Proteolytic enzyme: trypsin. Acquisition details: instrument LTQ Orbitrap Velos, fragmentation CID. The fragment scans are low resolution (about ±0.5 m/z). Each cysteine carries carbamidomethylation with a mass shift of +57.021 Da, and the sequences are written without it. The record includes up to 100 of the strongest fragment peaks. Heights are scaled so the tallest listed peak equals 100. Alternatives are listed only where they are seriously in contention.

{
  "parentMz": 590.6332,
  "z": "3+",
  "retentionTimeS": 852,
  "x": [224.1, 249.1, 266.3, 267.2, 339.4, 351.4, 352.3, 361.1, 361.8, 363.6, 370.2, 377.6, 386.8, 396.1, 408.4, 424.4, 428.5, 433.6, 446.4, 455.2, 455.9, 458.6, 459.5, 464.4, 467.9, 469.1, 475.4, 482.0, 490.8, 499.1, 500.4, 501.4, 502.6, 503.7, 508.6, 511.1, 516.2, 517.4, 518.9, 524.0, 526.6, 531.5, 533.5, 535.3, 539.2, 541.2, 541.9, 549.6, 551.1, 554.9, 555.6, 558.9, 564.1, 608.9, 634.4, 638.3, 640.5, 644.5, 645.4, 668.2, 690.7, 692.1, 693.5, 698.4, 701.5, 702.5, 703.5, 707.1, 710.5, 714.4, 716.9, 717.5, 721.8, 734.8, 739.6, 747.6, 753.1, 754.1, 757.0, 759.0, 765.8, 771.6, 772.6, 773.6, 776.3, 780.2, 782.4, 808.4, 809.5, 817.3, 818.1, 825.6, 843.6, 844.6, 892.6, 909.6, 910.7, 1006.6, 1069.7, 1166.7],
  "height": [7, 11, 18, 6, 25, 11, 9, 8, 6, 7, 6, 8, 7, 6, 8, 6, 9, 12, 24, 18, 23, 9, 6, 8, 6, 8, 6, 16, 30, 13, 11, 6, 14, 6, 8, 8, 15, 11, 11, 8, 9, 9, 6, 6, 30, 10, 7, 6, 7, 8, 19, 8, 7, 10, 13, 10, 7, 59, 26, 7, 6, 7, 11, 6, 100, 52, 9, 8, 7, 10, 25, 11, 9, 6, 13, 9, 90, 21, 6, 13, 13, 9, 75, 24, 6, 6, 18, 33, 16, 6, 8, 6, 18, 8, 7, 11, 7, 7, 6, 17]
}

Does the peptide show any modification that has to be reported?
Yes. Present: a heavy SILAC label on K18.

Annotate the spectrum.
y3: 339.4
y6: 644.5
y7: 701.5
y7++: 351.4
y8: 772.6
y8++: 386.8
y9: 843.6
y16++: 753.1
b2: 266.3
b7: 739.6
b11: 1069.7
b11++: 535.3
b12++: 564.1
b17++: 808.4
y9-H2O: 825.6
b6-H2O: 634.4
b9-H2O: 909.6
b10-H2O++: 490.8
b12-H2O++: 554.9
y6 isotope: 645.4
y7 isotope: 702.5
y8 isotope: 773.6
y9 isotope: 844.6
b9-H2O isotope: 910.7

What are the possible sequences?
HQPTSTSSTAAGPAHPSK(+8), 99%

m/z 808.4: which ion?
Ion: b17++. m/z: 808.4. Corresponds to the first 17 residues (HQPTSTSSTAAGPAHPS), charge 2+.

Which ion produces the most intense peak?
You are looking at y7 at m/z 701.5, which corresponds to the last 7 residues (GPAHPSK), charge 1+.